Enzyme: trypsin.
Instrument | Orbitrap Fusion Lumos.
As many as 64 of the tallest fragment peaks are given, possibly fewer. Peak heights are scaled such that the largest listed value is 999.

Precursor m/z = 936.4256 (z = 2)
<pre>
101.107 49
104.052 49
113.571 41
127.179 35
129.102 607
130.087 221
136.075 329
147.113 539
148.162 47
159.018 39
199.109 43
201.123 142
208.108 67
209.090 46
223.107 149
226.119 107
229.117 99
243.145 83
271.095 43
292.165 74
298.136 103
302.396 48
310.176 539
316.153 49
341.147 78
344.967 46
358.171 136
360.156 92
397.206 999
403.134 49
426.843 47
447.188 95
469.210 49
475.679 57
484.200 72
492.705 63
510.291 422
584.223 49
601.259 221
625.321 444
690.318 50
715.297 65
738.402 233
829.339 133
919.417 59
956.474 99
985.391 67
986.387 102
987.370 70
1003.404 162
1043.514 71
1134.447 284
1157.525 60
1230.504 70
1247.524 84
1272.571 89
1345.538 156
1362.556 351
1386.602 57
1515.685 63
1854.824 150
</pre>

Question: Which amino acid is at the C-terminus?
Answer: Lysine, written K.

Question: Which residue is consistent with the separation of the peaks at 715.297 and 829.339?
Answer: The gap comes to 114.042. The residue that fits is asparagine (N), residue mass 114.043.

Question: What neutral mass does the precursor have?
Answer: First m/z − 1.00728, then × 2: 1870.837 Da.

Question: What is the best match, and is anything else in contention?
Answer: KNDQDNNSSMIDISYK (99%)

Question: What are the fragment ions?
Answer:
a1: 101.107
imm(M): 104.052
y1-H2O: 129.102
y1-NH3: 130.087
imm(Y): 136.075
y1: 147.113
int IS: 201.123
b2-NH3: 226.119
int ID: 229.117
b2: 243.145
y2-H2O: 292.165
y2: 310.176
int DIS: 316.153
b3-NH3: 341.147
b3: 358.171
int MID: 360.156
y3: 397.206
int SMID: 447.188
y4: 510.291
b5-NH3: 584.223
b5: 601.259
y5: 625.321
b6: 715.297
y6: 738.402
b7: 829.339
y8: 956.474
b9-H2O: 985.391
b9-NH3: 986.387
b9: 1003.404
y9: 1043.514
b10: 1134.447
b11-NH3: 1230.504
b11: 1247.524
b12-NH3: 1345.538
b12: 1362.556